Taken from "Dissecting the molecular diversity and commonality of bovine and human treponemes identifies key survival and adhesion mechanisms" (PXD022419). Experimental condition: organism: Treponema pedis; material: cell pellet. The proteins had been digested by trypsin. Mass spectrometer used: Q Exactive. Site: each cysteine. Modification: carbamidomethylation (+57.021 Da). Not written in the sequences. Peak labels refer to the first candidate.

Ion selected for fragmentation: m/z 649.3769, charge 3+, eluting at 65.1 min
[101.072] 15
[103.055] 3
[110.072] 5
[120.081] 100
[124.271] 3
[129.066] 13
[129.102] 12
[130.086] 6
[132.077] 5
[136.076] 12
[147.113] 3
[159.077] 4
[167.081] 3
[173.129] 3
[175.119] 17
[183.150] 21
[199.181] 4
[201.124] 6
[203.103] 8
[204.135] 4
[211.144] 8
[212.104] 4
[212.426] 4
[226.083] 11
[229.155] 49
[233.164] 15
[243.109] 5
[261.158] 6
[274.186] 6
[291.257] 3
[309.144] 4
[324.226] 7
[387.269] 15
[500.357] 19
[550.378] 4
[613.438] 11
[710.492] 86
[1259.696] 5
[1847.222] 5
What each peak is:
175.119: y1+
274.186: y2+
387.269: y3+
500.357: y4+
613.438: y5+
710.492: y6+
261.158: b2+
233.164: a2+
183.150: int. PI-CO
211.144: int. PI
243.109: int. NQ
324.226: int. PII
101.072: imm Q
120.081: imm F
136.076: imm Y
Possible identities:
  FLQTYVLENQPIIIVR (probable)
Modified residues: none | Formula: C92H148N22O24 | Monoisotopic mass: 1945.1037 Da | Error: +2.7 ppm | Share of listed intensity explained: 67% | Bonds covered: 7 of 15 | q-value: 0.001 | From protein: Peptidase M16 domain-containing protein (TPE_0593, S6A825) | Position in protein: 443-458 | Order not fixed by the main ion series: F1-L2, Q3-Q10